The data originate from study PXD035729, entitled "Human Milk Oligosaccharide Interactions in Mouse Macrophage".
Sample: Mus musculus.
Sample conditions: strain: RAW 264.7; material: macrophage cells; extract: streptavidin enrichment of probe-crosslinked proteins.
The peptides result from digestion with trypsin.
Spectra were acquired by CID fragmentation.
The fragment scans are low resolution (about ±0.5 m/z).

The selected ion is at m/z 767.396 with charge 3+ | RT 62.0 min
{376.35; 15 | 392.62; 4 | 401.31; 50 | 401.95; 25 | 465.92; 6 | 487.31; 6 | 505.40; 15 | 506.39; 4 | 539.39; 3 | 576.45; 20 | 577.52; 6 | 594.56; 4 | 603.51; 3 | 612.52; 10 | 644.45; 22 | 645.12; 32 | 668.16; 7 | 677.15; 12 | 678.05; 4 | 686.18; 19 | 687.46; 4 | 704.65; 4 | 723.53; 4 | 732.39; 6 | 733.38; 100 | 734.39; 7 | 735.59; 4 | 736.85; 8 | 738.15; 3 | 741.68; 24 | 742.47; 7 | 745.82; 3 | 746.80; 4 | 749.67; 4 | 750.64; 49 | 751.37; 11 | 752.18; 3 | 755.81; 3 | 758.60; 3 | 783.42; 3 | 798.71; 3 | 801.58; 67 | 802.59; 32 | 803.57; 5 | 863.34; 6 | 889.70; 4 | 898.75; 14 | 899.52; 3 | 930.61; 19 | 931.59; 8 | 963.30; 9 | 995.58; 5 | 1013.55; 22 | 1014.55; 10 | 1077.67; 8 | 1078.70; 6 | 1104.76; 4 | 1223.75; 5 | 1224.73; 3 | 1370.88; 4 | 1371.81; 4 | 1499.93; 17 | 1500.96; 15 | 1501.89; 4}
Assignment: SAHGTLGSSSQPLFEPQAEK(tmt) [fairly high]
Mods: a TMT 6/10/11-plex tag on K20
Chemical formula: C97[13C]4H159N26[15N]O34
Monoisotopic mass: 2299.1647 Da
Intensity explained: 64%
Backbone bonds with an ion: 7 of 19
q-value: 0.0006
Protein match: Solute carrier organic anion transporter family member 4A1 (Slco4a1, Q8K078)
Species: Mus musculus
Neutral mass: 2299.166 Da
Identified fragments: 376.35 y1; 505.40 y2; 576.45 y3; 801.58 y5; 401.31 y5(2+); 930.61 y6; 465.92 y6(2+); 1077.67 y7; 644.45 y9(2+); 1013.55 b11; 1223.75 b13; 612.52 b13(2+); 1370.88 b14; 686.18 b14(2+); 1499.93 b15; 750.64 b15(2+); 898.75 b18(2+); 963.30 b19(2+); 487.31 y2-H2O; 687.46 y4-NH3; 995.58 b11-H2O; 603.51 b13-H2O(2+); 677.15 b14-H2O(2+); 741.68 b15-H2O(2+); 506.39 y2 isotope; 577.52 y3 isotope; 802.59 y5 isotope; 931.59 y6 isotope; 1014.55 b11 isotope; 1078.70 y7 isotope; 1224.73 b13 isotope; 1371.81 b14 isotope; 1500.96 b15 isotope